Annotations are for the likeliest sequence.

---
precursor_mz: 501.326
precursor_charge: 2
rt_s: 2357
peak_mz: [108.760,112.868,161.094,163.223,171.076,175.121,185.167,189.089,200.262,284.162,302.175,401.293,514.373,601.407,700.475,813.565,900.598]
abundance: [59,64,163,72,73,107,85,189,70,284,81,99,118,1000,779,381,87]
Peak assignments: 175.121 [y1 +R], 401.293 [y3 +LL], 514.373 [y4 +L], 601.407 [y5 +S], 700.475 [y6 +V], 813.565 [y7 +L], 900.598 [y8 +S], 189.089 [b2 +TS], 302.175 [b3 +L], 171.076 [b2-H2O], 284.162 [b3-H2O], 161.094 [a2]
Top candidate: TSLVSLLLR
Conf.: near certain
Mods: none
Elemental formula: C45H84N12O13
Monoisotopic mass: 1000.6281 Da
Matched intensity: 91%
Cleavages seen: 7 of 8
Observed mass: 1000.637 Da

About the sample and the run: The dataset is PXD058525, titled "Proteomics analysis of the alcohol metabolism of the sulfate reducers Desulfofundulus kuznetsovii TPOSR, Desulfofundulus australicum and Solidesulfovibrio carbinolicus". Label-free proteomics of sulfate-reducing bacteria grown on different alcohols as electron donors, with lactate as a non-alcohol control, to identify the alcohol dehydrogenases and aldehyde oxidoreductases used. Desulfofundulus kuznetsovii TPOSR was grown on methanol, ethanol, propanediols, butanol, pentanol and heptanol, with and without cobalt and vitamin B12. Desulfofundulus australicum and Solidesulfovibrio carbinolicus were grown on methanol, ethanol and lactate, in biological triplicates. Sample conditions: material: cells; genotype: wild type; treatment: electron donor: ethanol; dose: 20 mM; medium: sulfate basal medium with cobalt and vitamin B12; time: mid-exponential phase. The protease here was trypsin. These are HCD spectra acquired on Orbitrap Exploris 480.